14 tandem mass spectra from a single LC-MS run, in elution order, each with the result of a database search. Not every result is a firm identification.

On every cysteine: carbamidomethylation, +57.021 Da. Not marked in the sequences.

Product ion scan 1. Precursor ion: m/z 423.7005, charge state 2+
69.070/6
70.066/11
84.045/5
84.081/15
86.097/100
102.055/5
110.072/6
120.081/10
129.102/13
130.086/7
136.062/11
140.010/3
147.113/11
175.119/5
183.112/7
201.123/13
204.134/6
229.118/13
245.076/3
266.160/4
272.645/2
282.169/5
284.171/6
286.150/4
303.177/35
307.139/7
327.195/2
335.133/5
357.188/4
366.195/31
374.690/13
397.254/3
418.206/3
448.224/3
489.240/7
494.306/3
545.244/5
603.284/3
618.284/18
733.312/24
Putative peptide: IDEAN[Deamidated]QR
Chance of being right: 98%
Elemental formula: C33H55N11O15 | Bonds covered: 6 of 6
Peak assignments: 86.097 = imm L/I, 303.177 = y2, 733.312 = y6, 618.284 = y5, 201.123 = a2, 229.118 = b2, 489.240 = y4, 175.119 = y1, 102.055 = imm E, 84.045 = imm E-H2O, 286.150 = y2-NH3, 245.076 = internal DE, 418.206 = y3

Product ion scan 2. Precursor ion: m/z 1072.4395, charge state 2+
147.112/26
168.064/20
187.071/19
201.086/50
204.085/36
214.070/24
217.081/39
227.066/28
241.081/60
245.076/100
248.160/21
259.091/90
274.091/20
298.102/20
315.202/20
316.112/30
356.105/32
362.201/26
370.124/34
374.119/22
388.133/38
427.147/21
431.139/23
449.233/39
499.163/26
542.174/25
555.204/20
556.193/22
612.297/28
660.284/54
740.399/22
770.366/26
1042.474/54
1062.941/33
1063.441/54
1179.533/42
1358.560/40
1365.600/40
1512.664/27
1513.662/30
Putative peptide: EDEEGAFGEHGSQGTYSNTK at M+1
Chance of being right: 90%
Elemental formula: C88H127N25O38 | Bonds covered: 12 of 19
Peak assignments: 245.076 = b2, 259.091 = internal EE, 241.081 = internal EE-H2O, 1063.441 = parent-H2O++ isotope, 1042.474 = y10, 1179.533 = y11, 1365.600 = y13, 449.233 = y4, 217.081 = a2, 1062.941 = parent-H2O++, 356.105 = b3-H2O, 316.112 = internal EEG, 1513.662 = y14 isotope, 612.297 = y5, 227.066 = b2-H2O, 1512.664 = y14, 147.112 = y1, 362.201 = y3, 770.366 = y7, 542.174 = b5-H2O, 431.139 = internal DEEG, 374.119 = b3, 248.160 = y2, 298.102 = internal EEG-H2O, 187.071 = internal EG

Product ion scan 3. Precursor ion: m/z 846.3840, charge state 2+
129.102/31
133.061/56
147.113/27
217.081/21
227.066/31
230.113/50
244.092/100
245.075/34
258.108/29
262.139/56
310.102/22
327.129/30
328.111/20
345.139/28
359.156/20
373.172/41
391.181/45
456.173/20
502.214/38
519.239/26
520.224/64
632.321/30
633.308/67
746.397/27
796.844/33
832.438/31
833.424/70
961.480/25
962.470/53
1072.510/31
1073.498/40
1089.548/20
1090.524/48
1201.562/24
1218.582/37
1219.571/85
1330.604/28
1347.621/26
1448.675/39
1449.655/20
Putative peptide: DQTQEQESLLQ[Deamidated]EDK
Chance of being right: 98%
Elemental formula: C68H110N18O32 | Bonds covered: 12 of 13
Peak assignments: 244.092 = b2, 1219.571 = y10, 833.424 = y7, 633.308 = y5, 520.224 = y4, 262.139 = y2, 962.470 = y8, 230.113 = internal QT, 1090.524 = y9, 391.181 = y3, 373.172 = y3-H2O, 1073.498 = y9-NH3, 1448.675 = y12, 502.214 = y4-H2O, 245.075 = internal ED, 1072.510 = y9-H2O, 129.102 = y1-H2O, 227.066 = b2-NH3, 327.129 = b3-H2O, 258.108 = internal QE, 1330.604 = y11-NH3, 345.139 = b3, 147.113 = y1, 746.397 = y6, 1347.621 = y11, 1201.562 = y10-H2O, 217.081 = internal ES, 328.111 = b3-NH3, 456.173 = b4-NH3, 359.156 = internal TQE

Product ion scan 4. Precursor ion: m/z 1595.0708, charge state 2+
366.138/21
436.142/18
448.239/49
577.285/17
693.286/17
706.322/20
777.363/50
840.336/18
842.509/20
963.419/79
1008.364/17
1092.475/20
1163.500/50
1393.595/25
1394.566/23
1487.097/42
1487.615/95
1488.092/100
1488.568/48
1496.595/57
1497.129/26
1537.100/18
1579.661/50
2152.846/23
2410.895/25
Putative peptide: EGS[Phospho]S[Phospho]EKEEGEQ[Deamidated]EEGETEAEGEAEETEAK at M+1
Chance of being right: 50%
Could also be: EGS[Phospho]S[Phospho]EKEEGEQEEGETEAEGEAEETEAK at M+2 (prob. 35%)
Either deamidation, or the instrument picked a heavier isotope.
Protein's organism: Macaca mulatta
Peak assignments for the leading candidate: 963.419 = y9, 1579.661 = y15, 1163.500 = y11, 777.363 = y7, 448.239 = y4, 1393.595 = y13, 2410.895 = y22, 2152.846 = y20, 1092.475 = y10, 706.322 = y6, 577.285 = y5

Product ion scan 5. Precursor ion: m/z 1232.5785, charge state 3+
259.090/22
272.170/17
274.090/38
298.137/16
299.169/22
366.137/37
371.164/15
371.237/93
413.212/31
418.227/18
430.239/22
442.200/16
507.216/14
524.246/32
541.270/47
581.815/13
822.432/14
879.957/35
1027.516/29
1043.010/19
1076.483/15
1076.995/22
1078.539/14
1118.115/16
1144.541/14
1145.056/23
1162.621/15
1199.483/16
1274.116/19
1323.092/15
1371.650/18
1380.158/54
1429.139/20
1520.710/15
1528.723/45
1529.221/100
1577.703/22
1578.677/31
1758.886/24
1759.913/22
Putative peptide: VAQNQPAEPDASAYTPES[Phospho]PQEELPSRPAPADVPR at M+1
Chance of being right: 90%
Elemental formula: C155H241N44O59P | Bonds covered: 11 of 33
Peak assignments: 1529.221 = y29-H3PO4++ isotope, 371.237 = y3, 1380.158 = y26-H3PO4++, 541.270 = b5, 1528.723 = y29-H3PO4++, 879.957 = y16++, 524.246 = b5-NH3, 413.212 = b4, 1027.516 = y19-H3PO4++, 1758.886 = y16, 259.090 = internal EE, 1577.703 = y29++, 299.169 = b3, 1429.139 = y26++, 1274.116 = y24-H3PO4++, 272.170 = y2, 298.137 = internal PAE, 442.200 = internal AQNQ, 371.164 = internal QNQ, 1520.710 = b29-H3PO4++, 1076.483 = y19++, 1162.621 = y11, 1323.092 = y24++, 822.432 = y8, 581.815 = y11++

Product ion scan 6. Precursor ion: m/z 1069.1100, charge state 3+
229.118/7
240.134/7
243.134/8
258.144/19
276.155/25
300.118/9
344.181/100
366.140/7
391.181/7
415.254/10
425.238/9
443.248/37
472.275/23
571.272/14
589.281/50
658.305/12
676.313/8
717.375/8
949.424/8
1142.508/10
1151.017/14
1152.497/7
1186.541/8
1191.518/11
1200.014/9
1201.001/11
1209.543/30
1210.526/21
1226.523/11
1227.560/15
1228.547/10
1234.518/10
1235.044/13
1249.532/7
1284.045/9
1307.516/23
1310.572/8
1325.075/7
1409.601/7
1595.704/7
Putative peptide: TLEVVS[Phospho]PSQS[Phospho]VTGSAGHTPYYQS[Phospho]PTDEK
Chance of being right: 85%
Elemental formula: C128H200N33O57P3 | Bonds covered: 6 of 27
Peak assignments: 344.181 = b3, 589.281 = y5, 443.248 = b4, 1209.543 = y10-H3PO4, 276.155 = y2, 1307.516 = y10, 258.144 = y2-H2O, 571.272 = y5-H2O, 658.305 = y6-H3PO4, 415.254 = a4, 425.238 = b4-H2O, 1200.014 = y22-H3PO4++, 949.424 = y8-H3PO4, 243.134 = internal LE, 366.140 = internal VVS[Phospho], 391.181 = y3, 229.118 = internal EV

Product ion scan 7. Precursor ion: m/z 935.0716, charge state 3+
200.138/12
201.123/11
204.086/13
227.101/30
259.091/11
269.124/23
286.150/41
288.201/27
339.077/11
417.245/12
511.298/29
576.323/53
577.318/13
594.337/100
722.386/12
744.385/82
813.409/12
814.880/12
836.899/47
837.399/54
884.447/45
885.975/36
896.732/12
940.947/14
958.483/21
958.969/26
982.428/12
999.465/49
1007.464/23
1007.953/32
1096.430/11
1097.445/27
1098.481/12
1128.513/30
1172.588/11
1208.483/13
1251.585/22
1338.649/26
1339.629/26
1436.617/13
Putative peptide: ERPKT[Phospho]PPSNLS[Phospho]PIEDAS[Phospho]PTEELR
Chance of being right: 60%
Could also be: ERPKTPPS[Phospho]NLS[Phospho]PIEDAS[Phospho]PTEELR (prob. 35%)
Positional isomers that this scan does not fully resolve.
Peak assignments for the leading candidate: 594.337 = b5-H3PO4, 744.385 = y6, 999.465 = y9-H3PO4, 884.447 = y8-H3PO4, 286.150 = b2, 1128.513 = y10-H3PO4, 511.298 = b4, 288.201 = y2, 1097.445 = y9, 1338.649 = y12-H3PO4, 269.124 = b2-NH3, 1007.464 = y18-H3PO4++, 1208.483 = y10-H2O, 1436.617 = y12, 813.409 = y7-H3PO4, 982.428 = y8, 417.245 = y3, 259.091 = internal EE

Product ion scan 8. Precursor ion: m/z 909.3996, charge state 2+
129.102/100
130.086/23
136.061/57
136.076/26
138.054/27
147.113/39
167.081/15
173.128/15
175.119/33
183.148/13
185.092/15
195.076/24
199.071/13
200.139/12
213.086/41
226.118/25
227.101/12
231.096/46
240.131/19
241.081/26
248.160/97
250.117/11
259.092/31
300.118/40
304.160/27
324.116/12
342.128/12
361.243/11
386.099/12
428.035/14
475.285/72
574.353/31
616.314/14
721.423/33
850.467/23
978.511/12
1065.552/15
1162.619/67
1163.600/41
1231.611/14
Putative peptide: EETES[Phospho]PSQEFVNITK
Chance of being right: 98%
Elemental formula: C74H117N18O33P | Bonds covered: 11 of 14 | Peptide ends: one end was not made by the enzyme
Peak assignments: 129.102 = y1-H2O, 248.160 = y2, 475.285 = y4, 1162.619 = y10, 231.096 = a2, 147.113 = y1, 721.423 = y6, 574.353 = y5, 259.092 = b2, 241.081 = b2-H2O, 130.086 = y1-NH3, 850.467 = y7, 185.092 = internal PS, 167.081 = internal PS-H2O, 1065.552 = y9, 616.314 = y11-H3PO4++, 1231.611 = y11-H3PO4, 342.128 = b3-H2O, 978.511 = y8, 361.243 = y3

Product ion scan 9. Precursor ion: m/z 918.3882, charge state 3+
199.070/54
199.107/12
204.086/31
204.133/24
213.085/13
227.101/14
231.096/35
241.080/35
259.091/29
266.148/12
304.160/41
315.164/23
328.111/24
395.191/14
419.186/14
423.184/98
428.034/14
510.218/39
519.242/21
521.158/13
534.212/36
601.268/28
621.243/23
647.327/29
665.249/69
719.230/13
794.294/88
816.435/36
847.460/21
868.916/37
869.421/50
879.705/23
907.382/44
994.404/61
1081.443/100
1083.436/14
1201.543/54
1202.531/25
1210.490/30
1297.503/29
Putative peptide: EESYESSGEHESLT[Phospho]MESLKADEGK at M+1
Chance of being right: 20%
Could also be: EESYES[Phospho]SGEHESLTMESLKADEGK at M+1 (prob. 15%); EESYESSGEHES[Phospho]LTMESLKADEGK at M+1 (prob. 10%); EES[Phospho]YESSGEHESLTMESLKADEGK at M+1 (prob. 10%)
Positional isomers that this scan does not fully resolve.
Peak assignments for the leading candidate: 794.294 = b7-H2O, 231.096 = a2, 241.080 = b2-H2O, 1210.490 = b21++, 647.327 = y6, 259.091 = b2, 204.133 = y2, 328.111 = b3-H2O, 315.164 = y3-H2O, 847.460 = y8, 519.242 = y5

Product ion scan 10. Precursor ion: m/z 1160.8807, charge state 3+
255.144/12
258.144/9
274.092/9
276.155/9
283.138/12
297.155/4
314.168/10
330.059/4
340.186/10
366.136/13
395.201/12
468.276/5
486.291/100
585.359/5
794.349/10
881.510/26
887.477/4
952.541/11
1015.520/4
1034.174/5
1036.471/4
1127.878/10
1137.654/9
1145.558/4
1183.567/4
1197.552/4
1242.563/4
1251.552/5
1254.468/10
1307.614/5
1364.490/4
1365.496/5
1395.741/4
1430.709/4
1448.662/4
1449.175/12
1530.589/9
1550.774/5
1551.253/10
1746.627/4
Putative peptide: GPGAPGLSHLQESQAGS[Phospho]DTDVEEGKAPQAVPLEK at M+1
Chance of being right: 45%
Could also be: GPGAPGLSHLQESQAGSDT[Phospho]DVEEGKAPQAVPLEK at M+1 (prob. 25%); GPGAPGLSHLQES[Phospho]QAGSDTDVEEGKAPQAVPLEK at M+1 (prob. 10%); GPGAPGLSHLQ[Deamidated]ESQAGS[Phospho]DTDVEEGKAPQAVPLEK (prob. 5%)
Peak assignments for the leading candidate: 486.291 = y4, 881.510 = y8, 255.144 = a4, 395.201 = internal GLSH, 1449.175 = b30-H3PO4++ isotope, 283.138 = b4, 952.541 = y9, 340.186 = internal PLE, 1127.878 = parent-H3PO4+++, 1137.654 = y11, 276.155 = y2, 258.144 = y2-H2O, 468.276 = y4-H2O, 585.359 = y5, 1448.662 = b30-H3PO4++, 1395.741 = y13, 297.155 = internal APQ, 887.477 = b10, 1015.520 = b11, 1430.709 = b15

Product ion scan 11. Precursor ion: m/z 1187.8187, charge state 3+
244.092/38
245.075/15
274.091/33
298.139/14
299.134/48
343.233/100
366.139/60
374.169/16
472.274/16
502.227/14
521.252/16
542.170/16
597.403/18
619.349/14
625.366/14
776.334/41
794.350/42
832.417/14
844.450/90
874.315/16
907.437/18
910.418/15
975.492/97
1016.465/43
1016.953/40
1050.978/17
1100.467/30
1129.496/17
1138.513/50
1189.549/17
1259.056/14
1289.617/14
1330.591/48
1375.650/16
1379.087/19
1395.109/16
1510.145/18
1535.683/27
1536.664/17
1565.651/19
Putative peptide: GATSQDDESGGIEDS[Phospho]PDRGACSTPDMPQFEPVK at M+1
Chance of being right: 85%
Elemental formula: C141H219N40O62PS2 | Bonds covered: 10 of 32
Peak assignments: 343.233 = y3, 975.492 = y8, 844.450 = y7, 299.134 = b4-H2O, 1016.465 = y18++, 244.092 = internal QD, 1535.683 = y13, 1379.087 = y25++, 1050.978 = y19-H3PO4++, 1375.650 = y12, 472.274 = y4, 374.169 = internal FEP, 874.315 = b9-NH3, 910.418 = y16++, 245.075 = internal DE, 502.227 = internal PQFE, 619.349 = y5

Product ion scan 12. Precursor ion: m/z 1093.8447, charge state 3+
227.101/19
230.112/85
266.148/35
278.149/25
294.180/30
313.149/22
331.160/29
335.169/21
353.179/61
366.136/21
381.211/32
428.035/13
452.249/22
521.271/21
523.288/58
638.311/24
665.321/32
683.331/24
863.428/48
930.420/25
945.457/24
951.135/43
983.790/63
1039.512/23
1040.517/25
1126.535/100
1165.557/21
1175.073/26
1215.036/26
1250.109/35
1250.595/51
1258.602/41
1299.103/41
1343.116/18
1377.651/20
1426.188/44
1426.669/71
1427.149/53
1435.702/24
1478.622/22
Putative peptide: TQTPPASPAPQPTEERLPSS[Phospho]PVYEDAASFK at M+1
Chance of being right: 60%
Could also be: TQTPPASPAPQPTEERLPS[Phospho]SPVYEDAASFK at M+1 (prob. 10%); TQTPPASPAPQPT[Phospho]EERLPSSPVYEDAASFK at M+1 (prob. 5%)
Positional isomers that this scan does not fully resolve.
Peak assignments for the leading candidate: 1126.535 = y10, 230.112 = b2, 353.179 = internal PPAS, 523.288 = y5, 266.148 = internal PPA, 381.211 = y3, 665.321 = b7-H2O, 294.180 = y2, 331.160 = b3, 1175.073 = b22++, 930.420 = y8, 683.331 = b7, 638.311 = y6, 313.149 = b3-H2O, 452.249 = y4, 1165.557 = y21-H3PO4++, 521.271 = internal PPASPA, 1377.651 = y25++

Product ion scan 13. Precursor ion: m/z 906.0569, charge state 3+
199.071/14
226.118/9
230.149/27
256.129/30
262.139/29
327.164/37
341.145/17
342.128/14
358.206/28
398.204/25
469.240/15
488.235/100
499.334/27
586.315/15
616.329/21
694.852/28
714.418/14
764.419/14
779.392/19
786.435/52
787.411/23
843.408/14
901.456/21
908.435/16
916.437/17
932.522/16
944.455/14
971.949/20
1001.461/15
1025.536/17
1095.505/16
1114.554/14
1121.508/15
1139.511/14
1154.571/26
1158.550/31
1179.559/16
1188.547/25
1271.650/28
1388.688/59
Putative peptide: AAS[Phospho]ESTEQEEGGAPHEDFIQYIAR at M+1
Chance of being right: 60%
Could also be: AASES[Phospho]TEQEEGGAPHEDFIQYIAR at M+1 (prob. 25%)
Positional isomers that this scan does not fully resolve.
Peak assignments for the leading candidate: 1388.688 = y11, 694.852 = y11++, 1154.571 = y9, 971.949 = y17-NH3++, 341.145 = b4-H3PO4, 916.437 = y16++, 1025.536 = y8, 1095.505 = y19++, 843.408 = y15-NH3++, 226.118 = internal GAP

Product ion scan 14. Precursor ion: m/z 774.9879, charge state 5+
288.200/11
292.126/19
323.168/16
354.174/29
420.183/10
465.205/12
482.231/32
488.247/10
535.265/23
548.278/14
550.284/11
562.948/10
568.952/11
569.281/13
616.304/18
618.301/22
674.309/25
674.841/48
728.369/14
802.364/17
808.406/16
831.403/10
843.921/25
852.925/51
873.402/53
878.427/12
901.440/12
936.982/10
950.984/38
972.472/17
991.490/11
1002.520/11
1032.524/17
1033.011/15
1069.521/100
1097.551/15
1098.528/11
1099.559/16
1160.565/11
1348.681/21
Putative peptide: RPPEQQQPHHIPTSAPVYQQPQQQPVAQSYGGYK at M+1
Chance of being right: 80%
Peak assignments: 1069.521 = y10, 873.402 = y8, 852.925 = b15++, 674.841 = b11++, 950.984 = b17++, 482.231 = internal QQQP, 354.174 = internal QQP, 843.921 = b15-H2O++, 674.309 = y6, 535.265 = y10++, 618.301 = b10++, 1348.681 = b11, 292.126 = internal YQ, 616.304 = internal PVYQQ, 972.472 = y9, 1032.524 = b18++, 802.364 = y7, 808.406 = b14-H2O++, 1098.528 = b9, 568.952 = b15+++, 1160.565 = b20++, 488.247 = internal PVYQ, 420.183 = internal YQQ

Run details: The study's record names Macaca mulatta and Rattus norvegicus. Sample conditions: material: dorsolateral prefrontal cortex; time: 15.5 years of age; age group: young; extract: heat-stable fraction, TiO2 phosphopeptide enrichment. Digestion enzyme: trypsin. The instrument in this experiment was Q Exactive.